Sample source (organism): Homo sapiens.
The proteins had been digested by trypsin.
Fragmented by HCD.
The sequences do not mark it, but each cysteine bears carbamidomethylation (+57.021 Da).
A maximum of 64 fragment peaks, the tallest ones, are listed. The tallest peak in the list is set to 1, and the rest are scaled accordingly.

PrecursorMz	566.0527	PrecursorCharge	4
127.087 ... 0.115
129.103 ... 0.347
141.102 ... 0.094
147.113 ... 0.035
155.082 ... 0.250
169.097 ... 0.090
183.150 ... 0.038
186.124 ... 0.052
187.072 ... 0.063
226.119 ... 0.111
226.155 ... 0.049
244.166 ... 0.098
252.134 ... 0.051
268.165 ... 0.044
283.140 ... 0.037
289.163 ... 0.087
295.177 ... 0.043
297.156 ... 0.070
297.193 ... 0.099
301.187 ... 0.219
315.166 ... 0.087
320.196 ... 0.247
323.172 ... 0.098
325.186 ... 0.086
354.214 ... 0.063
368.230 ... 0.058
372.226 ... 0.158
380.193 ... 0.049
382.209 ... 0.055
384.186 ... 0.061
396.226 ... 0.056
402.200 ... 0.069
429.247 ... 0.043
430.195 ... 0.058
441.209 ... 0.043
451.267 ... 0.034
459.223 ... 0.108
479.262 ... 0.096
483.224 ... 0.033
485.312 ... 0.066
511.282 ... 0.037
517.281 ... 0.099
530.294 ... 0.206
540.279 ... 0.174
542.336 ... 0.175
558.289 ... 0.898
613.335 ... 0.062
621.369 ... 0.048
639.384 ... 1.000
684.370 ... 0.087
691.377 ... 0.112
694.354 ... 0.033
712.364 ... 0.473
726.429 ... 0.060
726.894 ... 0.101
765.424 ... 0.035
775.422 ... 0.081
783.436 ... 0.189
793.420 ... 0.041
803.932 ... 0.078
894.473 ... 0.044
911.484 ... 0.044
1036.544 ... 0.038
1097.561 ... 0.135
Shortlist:
* KGESGVPGPAGVKGEQGSPGLAGPK (confidence 0.99)
Modified residues: none
Elemental formula: C97H161N29O33
Intensity explained: 89%
Bond coverage: 19 of 24
Interpreted peaks: 639.38 y7 | 558.29 b6 | 712.36 b8 | 129.10 y1-H2O | 155.08 internal PG | 320.20 y7^2 | 301.19 y3 | 530.29 a6 | 783.44 y9 | 542.34 y6 | 540.28 b6-H2O | 372.23 y4 | 1097.56 y12 | 127.09 internal PG-CO | 691.38 y15^2 | 226.12 internal GPA | 459.22 b5 | 726.89 y16^2 | 517.28 y17^3 | 244.17 y2 | 323.17 internal PGPA | 479.26 internal PGPAGV | 169.10 b2-NH3 | 315.17 b3 | 684.37 a8 | 325.19 internal PAGV | 775.42 y17^2 | 803.93 y18^2 | 297.16 b3-H2O | 402.20 b4 | 485.31 y5 | 354.21 y4-H2O | 187.07 internal GE | 613.34 y13^2 | 384.19 b4-H2O | 396.23 internal PGLAG | 186.12 b2 | 252.13 internal PGP | 226.16 y2-H2O | 380.19 internal PGPAG | 894.47 y10-NH3 | 268.17 internal PGL | 441.21 b5-H2O | 1036.54 b12 | 283.14 internal GPAG | 765.42 y9-H2O | 147.11 y1 | 694.35 b8-H2O